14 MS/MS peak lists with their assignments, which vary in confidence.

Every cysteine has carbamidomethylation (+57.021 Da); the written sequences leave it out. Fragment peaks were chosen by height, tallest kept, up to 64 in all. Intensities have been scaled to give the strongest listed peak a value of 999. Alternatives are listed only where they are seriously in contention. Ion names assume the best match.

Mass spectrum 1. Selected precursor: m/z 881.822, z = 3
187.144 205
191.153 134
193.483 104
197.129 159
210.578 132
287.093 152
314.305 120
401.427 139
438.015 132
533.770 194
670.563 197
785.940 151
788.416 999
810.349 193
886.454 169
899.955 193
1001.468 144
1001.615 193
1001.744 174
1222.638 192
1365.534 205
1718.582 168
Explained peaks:
- y7, 788.416
- a2, 187.144
- y11, 1222.638
- b9, 886.454
- b2-H2O, 197.129
Assignment: TLGDSIGELLILPVYSALPSEIQSK
Match confidence: 60%
Measured neutral mass: 2642.444 Da

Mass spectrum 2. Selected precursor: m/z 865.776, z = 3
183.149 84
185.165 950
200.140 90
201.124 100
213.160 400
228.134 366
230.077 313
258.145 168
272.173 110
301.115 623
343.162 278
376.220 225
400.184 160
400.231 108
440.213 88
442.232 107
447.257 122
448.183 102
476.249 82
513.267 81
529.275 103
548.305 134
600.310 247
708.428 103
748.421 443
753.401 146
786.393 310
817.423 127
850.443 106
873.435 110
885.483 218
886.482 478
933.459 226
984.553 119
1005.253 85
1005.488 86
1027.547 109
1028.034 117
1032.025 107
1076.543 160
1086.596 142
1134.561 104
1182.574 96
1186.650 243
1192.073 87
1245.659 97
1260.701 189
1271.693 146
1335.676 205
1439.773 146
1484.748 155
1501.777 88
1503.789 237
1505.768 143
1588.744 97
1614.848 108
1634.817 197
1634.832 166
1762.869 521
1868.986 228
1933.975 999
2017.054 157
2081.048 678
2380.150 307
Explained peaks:
- y6, 786.393
- y5, 600.310
- y7, 933.459
- y2, 272.173
- y3, 400.231
- y4, 529.275
- y13, 1588.744
- b5-H2O, 476.249
Assignment: ADLPPSLTVLPSNDELFWAEQPR
Match confidence: 90%
Mods: none
Explained intensity: 9%
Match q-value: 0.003
Source protein: Recyclin-1 (RCY1, P39531)
Protein's organism: Saccharomyces cerevisiae
Measured neutral mass: 2594.306 Da
Stretches of unproven order: A1-L10, P11-L16, P22-R23

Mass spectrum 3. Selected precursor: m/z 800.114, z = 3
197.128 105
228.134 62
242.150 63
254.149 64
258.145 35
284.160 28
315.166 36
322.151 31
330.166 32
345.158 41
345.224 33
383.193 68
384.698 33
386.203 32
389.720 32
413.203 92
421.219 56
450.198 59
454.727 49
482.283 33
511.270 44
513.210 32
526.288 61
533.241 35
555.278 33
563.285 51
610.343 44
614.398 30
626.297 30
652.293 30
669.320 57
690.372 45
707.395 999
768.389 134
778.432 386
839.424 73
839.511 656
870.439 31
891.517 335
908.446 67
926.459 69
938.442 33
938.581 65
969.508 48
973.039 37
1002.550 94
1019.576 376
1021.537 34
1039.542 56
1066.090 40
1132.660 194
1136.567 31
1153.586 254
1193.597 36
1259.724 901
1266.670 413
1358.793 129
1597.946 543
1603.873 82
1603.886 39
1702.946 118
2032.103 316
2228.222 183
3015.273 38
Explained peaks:
- y11, 1259.724
- y7, 839.511
- y18, 2032.103
- y20, 2228.222
- y12, 1358.793
- y15, 1702.946
- PVSE internal, 413.203
- y14, 1603.873
- y8, 938.581
- PVSEI internal, 526.288
- VPSH internal, 421.219
- VNM internal, 345.158
- y19^2+, 1066.090
- y17^2+, 973.039
- SEI internal, 330.166
- PSH internal, 322.151
- y5, 614.398
- PVS internal, 284.160
Assignment: VAPVSEIVNMVPSHVPQVLINR
Match confidence: 99%
Mods: none
Explained intensity: 35%
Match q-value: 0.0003
Source protein: NAD-dependent histone deacetylase SIR2 (SIR2, P06700)
Protein's organism: Saccharomyces cerevisiae
Measured neutral mass: 2397.320 Da
Stretches of unproven order: V1-A2, E6-I7, N9-M10, P12-H14, P16-Q17, V18-R22

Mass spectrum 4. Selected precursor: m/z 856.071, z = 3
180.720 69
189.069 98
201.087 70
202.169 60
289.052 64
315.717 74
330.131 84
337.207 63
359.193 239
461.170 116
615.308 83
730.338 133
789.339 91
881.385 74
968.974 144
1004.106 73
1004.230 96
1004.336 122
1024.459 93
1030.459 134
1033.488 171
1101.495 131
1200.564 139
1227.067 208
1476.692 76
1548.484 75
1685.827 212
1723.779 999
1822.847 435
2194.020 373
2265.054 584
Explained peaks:
- b15, 1723.779
- y14, 1822.847
- y16^2+, 1033.488
- y15^2+, 968.974
- y9-H2O, 1200.564
- y16-H2O^2+, 1024.459
Assignment: MKPGSENSEKM(ox)LDLFEKYM(ox)TR
Match confidence: 55%
Measured neutral mass: 2565.191 Da

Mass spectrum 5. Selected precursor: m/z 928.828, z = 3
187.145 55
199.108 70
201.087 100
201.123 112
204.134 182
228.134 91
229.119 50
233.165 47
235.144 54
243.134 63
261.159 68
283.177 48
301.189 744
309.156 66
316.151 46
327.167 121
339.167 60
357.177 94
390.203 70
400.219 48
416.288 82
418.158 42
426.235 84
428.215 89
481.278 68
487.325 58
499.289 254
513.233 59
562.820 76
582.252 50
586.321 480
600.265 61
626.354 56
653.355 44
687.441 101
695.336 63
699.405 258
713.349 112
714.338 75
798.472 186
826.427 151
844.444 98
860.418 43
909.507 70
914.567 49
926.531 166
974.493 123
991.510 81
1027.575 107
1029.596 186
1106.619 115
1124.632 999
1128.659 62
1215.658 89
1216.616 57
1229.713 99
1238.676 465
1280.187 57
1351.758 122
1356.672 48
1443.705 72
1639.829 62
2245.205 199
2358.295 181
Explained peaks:
- y11, 1124.632
- y3, 301.189
- y6, 586.321
- y12, 1238.676
- y7, 699.405
- y5, 499.289
- y8, 798.472
- y2, 204.134
- y9, 926.531
- b8-H2O, 826.427
- b9-NH3, 974.493
- y13, 1351.758
- PTQ internal, 327.167
- y11-H2O, 1106.619
- b7-H2O, 713.349
- b2, 201.123
- y10, 1027.575
- EA internal, 201.087
- b8, 844.444
- ELN internal, 357.177
- LN internal, 228.134
- AELN internal, 428.215
- LNPT internal, 426.235
- b9, 991.510
- y11^2+, 562.820
- b7-NH3, 714.338
- y9-NH3, 909.507
- PT internal, 199.108
- FLE internal, 390.203
- y5-H2O, 481.278
- IF internal, 261.159
- PTQ-H2O internal, 309.156
- LE internal, 243.134
- ELN-H2O internal, 339.167
- b11-NH3, 1216.616
- PTQVIS internal, 626.354
- ID internal, 229.119
- y3-H2O, 283.177
- IF-CO internal, 233.165
- SID internal, 316.151
- DSNT internal, 418.158
Assignment: LSIDSNTIFLEAELNPTQVISPTPGK
Match confidence: 99%
Mods: none
Explained intensity: 78%
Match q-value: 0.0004
Source protein: Acetyl-CoA carboxylase, mitochondrial (HFA1, P32874)
Protein's organism: Saccharomyces cerevisiae
Measured neutral mass: 2783.462 Da
Stretches of unproven order: L1-S2, I3-I8, L10-E13, P22-T23, G25-K26

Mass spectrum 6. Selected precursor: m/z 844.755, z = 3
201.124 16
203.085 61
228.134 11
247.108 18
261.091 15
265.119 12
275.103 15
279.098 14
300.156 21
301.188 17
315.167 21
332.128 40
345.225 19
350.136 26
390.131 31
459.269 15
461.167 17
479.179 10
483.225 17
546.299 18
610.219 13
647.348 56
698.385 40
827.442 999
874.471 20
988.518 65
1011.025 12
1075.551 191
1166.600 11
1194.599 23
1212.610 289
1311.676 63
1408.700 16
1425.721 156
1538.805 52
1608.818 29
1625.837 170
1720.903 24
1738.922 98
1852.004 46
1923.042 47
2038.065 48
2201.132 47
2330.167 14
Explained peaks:
- y11, 1212.610
- y10, 1075.551
- y15, 1625.837
- y13, 1425.721
- y16, 1738.922
- y9, 988.518
- y12, 1311.676
- b2, 203.085
- y6, 647.348
- y14, 1538.805
- y19, 2038.065
- y18, 1923.042
- y20, 2201.132
- y17, 1852.004
- b3, 332.128
- y15-NH3, 1608.818
- YDA internal, 350.136
- y16-H2O, 1720.903
- y11-H2O, 1194.599
- SIN internal, 315.167
- DAL internal, 300.156
- y8, 874.471
- y5, 546.299
- y13-NH3, 1408.700
- LS internal, 201.124
- ME internal, 261.091
- y4, 459.269
- y21, 2330.167
- YD internal, 279.098
- b5, 610.219
- y19-NH3^2+, 1011.025
- IN internal, 228.134
- EYDA internal, 479.179
Assignment: AMEYDALLSINVHSNNITSGLNR
Match confidence: 99%
Mods: none
Explained intensity: 59%
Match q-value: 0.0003
Source protein: DNA-directed RNA polymerase III subunit RPC2 (RET1, P22276)
Protein's organism: Saccharomyces cerevisiae
Measured neutral mass: 2531.243 Da
Stretches of unproven order: A1-M2, N16-I17, G20-R23

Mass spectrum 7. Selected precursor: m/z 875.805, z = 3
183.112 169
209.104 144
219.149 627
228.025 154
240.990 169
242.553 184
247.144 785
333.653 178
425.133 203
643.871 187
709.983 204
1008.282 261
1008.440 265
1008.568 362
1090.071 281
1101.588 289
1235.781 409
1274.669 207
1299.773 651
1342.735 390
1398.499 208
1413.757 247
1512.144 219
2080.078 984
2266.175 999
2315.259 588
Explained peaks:
- y20, 2266.175
- y18, 2080.078
- b2, 247.144
- y11, 1299.773
- a2, 219.149
- y21-CH4SO, 2315.259
- y11-CH4SO, 1235.781
- y19^2+, 1090.071
Assignment: VFLSVNDDEGLHPLLQQIM(ox)SLLK
Match confidence: 60%
Measured neutral mass: 2624.393 Da

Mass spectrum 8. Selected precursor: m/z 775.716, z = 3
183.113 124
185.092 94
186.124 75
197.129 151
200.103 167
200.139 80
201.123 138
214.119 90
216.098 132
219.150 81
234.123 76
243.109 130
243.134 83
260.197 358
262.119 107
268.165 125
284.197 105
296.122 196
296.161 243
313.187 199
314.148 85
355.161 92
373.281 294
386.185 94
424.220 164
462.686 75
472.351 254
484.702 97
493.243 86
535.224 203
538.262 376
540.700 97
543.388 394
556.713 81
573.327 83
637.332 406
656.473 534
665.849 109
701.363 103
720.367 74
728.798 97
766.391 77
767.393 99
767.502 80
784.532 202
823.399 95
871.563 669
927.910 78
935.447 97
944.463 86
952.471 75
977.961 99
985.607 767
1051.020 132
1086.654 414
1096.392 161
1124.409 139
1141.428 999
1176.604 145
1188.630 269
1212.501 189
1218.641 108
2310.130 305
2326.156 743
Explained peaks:
- y2, 260.197
- y3, 373.281
Assignment: ALSQAYDTLSIDESVDEDIIK
Match confidence: 55%
Measured neutral mass: 2324.126 Da

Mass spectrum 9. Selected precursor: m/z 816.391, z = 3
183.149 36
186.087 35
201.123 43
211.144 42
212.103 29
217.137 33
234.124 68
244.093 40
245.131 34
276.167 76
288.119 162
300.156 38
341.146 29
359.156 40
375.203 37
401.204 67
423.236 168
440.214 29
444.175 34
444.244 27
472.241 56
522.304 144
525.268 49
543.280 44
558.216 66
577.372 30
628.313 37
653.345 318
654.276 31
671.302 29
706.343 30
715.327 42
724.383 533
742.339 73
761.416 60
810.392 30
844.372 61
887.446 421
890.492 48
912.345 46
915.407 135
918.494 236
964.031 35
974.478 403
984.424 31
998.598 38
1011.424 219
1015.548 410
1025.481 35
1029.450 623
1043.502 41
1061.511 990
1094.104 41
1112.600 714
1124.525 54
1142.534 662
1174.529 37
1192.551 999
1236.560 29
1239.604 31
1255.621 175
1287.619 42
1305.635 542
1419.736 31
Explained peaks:
- y10, 1192.551
- y9, 1061.511
- b12, 1142.534
- b11, 1029.450
- y11, 1305.635
- y6, 724.383
- y7, 887.446
- y8, 974.478
- y5, 653.345
- b13, 1255.621
- y3, 423.236
- b3, 288.119
- y4, 522.304
- b10, 915.407
- y2, 276.167
- b4, 401.204
- b9, 844.372
- b5, 472.241
- b12-H2O, 1124.525
- b6-H2O, 525.268
- b6, 543.280
- b8, 715.327
- y11-H2O, 1287.619
- y9-H2O, 1043.502
- AGD internal, 244.093
- GEI internal, 300.156
- AN internal, 186.087
- LM internal, 245.131
- LM-CO internal, 217.137
- prec-H2O^3+, 810.392
- a5, 444.244
Assignment: TGEIAAGDEANILMSSYAMVFTR
Match confidence: 99%
Mods: none
Explained intensity: 72%
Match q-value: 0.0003
Source protein: Mitochondrial import inner membrane translocase subunit TIM44 (TIM44, Q01852)
Protein's organism: Saccharomyces cerevisiae
Measured neutral mass: 2446.151 Da
Stretches of unproven order: T1-E3, G7-D8, T22-R23

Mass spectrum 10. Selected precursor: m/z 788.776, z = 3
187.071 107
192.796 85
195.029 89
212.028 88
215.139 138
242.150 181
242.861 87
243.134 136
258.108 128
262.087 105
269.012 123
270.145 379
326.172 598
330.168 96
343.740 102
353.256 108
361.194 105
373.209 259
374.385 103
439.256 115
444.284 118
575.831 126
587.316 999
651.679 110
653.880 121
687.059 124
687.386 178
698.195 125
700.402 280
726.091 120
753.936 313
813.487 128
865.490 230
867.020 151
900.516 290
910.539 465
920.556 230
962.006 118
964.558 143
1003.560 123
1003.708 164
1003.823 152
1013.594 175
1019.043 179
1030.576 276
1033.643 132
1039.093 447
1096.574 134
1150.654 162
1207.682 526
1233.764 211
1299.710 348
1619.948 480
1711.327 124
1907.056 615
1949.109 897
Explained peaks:
- y5, 587.316
- y18, 1949.109
- y11, 1207.682
- y15, 1619.948
- y17^2+, 910.539
- y19^2+, 1039.093
- b3-H2O, 270.145
- y14^2+, 753.936
- y8, 900.516
- y6, 700.402
- y19-NH3^2+, 1030.576
- IQ internal, 242.150
- y9, 1013.594
- y10, 1150.654
- y16^2+, 867.020
- y7, 813.487
- QE internal, 258.108
- y10^2+, 575.831
- y12^2+, 653.880
- ESL internal, 330.168
Assignment: SSIQESLLSLVGHLSILPQQSK
Match confidence: 99%
Mods: none
Explained intensity: 52%
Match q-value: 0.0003
Source protein: Proteasome component ECM29 (ECM29, P38737)
Protein's organism: Saccharomyces cerevisiae
Measured neutral mass: 2363.306 Da
Stretches of unproven order: S1-I3, S9-L10, P18-K22

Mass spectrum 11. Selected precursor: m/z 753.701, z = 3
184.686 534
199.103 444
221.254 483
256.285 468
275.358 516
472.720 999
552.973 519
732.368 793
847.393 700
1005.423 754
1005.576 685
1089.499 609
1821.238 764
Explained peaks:
- b8^2+, 472.720
- y6, 732.368
- y7, 847.393
- y9, 1089.499
Assignment: AIENHHNQLLNQDKENADR
Match confidence: 60%
Measured neutral mass: 2258.081 Da

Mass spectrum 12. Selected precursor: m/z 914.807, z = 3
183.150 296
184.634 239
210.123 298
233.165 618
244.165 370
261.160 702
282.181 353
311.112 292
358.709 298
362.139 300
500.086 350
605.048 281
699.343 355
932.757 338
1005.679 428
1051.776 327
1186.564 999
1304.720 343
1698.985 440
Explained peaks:
- y10, 1186.564
- b2, 261.160
- a2, 233.165
- y5, 699.343
- PIA internal, 282.181
Assignment: FIFPATSLLQNNPIATSEVYELM(ox)K
Match confidence: 60%
Measured neutral mass: 2741.399 Da

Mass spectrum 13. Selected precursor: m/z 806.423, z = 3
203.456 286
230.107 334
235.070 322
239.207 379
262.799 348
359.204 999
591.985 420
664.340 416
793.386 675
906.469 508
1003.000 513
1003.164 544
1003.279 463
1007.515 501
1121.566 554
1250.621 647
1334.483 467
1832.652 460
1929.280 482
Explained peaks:
- y3, 359.204
- y7, 793.386
- y10, 1121.566
- y8, 906.469
- y9, 1007.515
- y6, 664.340
Assignment: EQLEEIVLTLQNTLESFAPSR
Match confidence: 90%
Mods: none
Explained intensity: 39%
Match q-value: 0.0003
Source protein: IMP-specific 5'-nucleotidase 1 (ISN1, Q99312)
Protein's organism: Saccharomyces cerevisiae
Measured neutral mass: 2416.247 Da
Stretches of unproven order: E1-Q11, S16-A18, P19-R21

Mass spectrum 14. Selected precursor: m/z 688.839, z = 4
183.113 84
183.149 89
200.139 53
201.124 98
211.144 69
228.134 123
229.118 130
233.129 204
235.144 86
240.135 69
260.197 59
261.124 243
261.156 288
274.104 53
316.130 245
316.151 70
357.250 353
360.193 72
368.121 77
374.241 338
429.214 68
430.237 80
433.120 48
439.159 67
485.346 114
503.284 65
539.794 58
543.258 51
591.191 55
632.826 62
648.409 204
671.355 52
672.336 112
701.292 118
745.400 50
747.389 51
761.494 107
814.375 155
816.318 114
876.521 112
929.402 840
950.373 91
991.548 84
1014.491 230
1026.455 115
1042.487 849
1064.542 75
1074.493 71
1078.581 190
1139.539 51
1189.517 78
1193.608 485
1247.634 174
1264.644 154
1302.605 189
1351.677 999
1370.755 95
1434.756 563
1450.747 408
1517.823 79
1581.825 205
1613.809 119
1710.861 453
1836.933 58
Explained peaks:
- y12, 1351.677
- b9, 1042.487
- b8, 929.402
- y10, 1193.608
- y15, 1710.861
- y13, 1450.747
- y3, 357.250
- PY internal, 261.124
- a9, 1014.491
- PY-CO internal, 233.129
- y5, 648.409
- y9, 1078.581
- b11, 1302.605
- b7, 814.375
- y11, 1264.644
- b2, 229.118
- y14, 1613.809
- y4, 485.346
- y7, 876.521
- y6, 761.494
- a2, 201.124
- IP-CO internal, 183.149
- y8, 991.548
- HDD internal, 368.121
- PYV internal, 360.193
- IP internal, 211.144
- AHDD internal, 439.159
- y11^2+, 632.826
- y2, 260.197
- y9^2+, 539.794
- SAD internal, 274.104
- b10, 1139.539
- DSDD internal, 433.120
Assignment: IDYVAHDDIPYVSADSDDIYKPIK
Match confidence: 99%
Mods: none
Explained intensity: 66%
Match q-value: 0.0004
Source protein: Choline-phosphate cytidylyltransferase (PCT1, P13259)
Protein's organism: Saccharomyces cerevisiae
Measured neutral mass: 2751.327 Da
Stretches of unproven order: I1-D2, Y3-D7, I23-K24

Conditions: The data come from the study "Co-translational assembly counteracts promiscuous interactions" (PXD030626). The sample was obtained from Saccharomyces cerevisiae. The study asks whether structural motifs in yeast nucleoporins drive co-translational assembly of nuclear pore subcomplexes. Quantitative mass spectrometry of StrepII-tagged Nsp1 pull-downs compared complex composition between Nup57 wild-type and Nup57 mutant strains (alpha-beta domain deletion and CCS1 chimeras with Nup82). Digestion protease: trypsin. Recorded on Orbitrap Fusion Lumos. These are deconvoluted peaks, so an ion of higher charge, the precursor included, can appear at its 1+ m/z.